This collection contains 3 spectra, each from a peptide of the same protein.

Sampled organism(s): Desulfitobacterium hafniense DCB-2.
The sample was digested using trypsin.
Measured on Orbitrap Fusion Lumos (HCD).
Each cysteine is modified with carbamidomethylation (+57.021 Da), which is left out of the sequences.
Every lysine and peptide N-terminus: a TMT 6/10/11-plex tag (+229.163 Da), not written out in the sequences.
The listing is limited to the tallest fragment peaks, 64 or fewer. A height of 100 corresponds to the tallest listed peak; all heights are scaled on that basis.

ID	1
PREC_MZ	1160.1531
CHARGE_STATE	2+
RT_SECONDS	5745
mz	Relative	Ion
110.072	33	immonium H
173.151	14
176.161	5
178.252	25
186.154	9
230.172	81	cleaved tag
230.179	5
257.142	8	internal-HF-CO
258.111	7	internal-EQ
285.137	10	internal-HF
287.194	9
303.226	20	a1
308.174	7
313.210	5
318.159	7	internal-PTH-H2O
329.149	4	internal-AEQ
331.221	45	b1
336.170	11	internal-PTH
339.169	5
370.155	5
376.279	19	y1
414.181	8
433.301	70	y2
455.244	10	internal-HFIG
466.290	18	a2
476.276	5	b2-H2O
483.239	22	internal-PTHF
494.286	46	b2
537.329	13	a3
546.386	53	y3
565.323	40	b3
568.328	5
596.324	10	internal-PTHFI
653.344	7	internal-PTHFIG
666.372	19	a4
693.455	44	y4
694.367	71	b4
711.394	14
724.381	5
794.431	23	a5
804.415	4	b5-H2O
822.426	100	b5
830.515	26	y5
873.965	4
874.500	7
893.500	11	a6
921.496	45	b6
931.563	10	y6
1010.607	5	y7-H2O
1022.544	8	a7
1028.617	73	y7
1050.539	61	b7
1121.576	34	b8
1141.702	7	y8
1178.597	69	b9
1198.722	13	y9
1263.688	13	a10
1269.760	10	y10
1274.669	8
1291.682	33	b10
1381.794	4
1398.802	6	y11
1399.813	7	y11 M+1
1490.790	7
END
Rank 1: TYAEQVEAGLPTHFIGK, near certain, 99%

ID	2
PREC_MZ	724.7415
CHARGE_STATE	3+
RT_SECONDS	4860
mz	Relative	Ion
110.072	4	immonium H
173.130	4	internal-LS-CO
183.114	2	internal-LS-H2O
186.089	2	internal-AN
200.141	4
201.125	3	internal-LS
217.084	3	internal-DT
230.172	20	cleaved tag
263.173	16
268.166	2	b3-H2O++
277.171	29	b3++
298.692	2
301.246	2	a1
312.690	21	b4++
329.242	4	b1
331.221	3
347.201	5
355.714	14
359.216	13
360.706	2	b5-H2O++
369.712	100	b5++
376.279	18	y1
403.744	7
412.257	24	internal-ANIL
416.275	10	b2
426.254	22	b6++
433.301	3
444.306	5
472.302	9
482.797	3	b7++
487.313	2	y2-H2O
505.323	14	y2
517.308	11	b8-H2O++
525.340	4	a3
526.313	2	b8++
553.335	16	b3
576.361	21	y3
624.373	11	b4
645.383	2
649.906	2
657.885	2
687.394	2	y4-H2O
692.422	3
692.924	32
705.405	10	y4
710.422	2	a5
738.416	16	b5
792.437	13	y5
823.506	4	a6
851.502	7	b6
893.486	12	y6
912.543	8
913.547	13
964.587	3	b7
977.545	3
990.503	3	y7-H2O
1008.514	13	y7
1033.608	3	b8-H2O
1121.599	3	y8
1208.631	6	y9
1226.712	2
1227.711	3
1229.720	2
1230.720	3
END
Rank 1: VSHANILSIDTSEAEK, near certain, 99%

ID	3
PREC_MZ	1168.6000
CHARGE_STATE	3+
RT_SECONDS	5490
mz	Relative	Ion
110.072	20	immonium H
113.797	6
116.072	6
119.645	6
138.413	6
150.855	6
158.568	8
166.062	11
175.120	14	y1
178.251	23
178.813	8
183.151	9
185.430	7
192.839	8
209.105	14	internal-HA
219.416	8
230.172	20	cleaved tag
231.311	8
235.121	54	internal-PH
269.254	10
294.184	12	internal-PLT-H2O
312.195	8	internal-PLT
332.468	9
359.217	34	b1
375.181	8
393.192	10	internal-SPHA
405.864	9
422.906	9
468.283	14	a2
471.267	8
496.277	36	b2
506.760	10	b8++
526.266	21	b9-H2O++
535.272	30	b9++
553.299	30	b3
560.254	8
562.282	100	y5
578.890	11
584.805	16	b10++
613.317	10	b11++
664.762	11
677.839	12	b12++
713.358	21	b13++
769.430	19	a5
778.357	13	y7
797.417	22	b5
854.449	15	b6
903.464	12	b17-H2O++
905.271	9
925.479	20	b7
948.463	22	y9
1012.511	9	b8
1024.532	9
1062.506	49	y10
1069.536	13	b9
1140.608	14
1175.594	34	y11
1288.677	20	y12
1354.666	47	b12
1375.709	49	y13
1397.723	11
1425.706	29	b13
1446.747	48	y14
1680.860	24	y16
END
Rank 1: EHGPFGASGVGEAPLTSPHASIINGITDACGVR, near certain, 99%

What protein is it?
Aldehyde oxidase and xanthine dehydrogenase molybdopterin binding (Dhaf_3146, B8G1B6).

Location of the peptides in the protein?
VSHANILSIDTSEAEK (217-232), TYAEQVEAGLPTHFIGK (728-744), EHGPFGASGVGEAPLTSPHASIINGITDACGVR (859-891).

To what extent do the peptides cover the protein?
Coverage 7% (66/910 residues).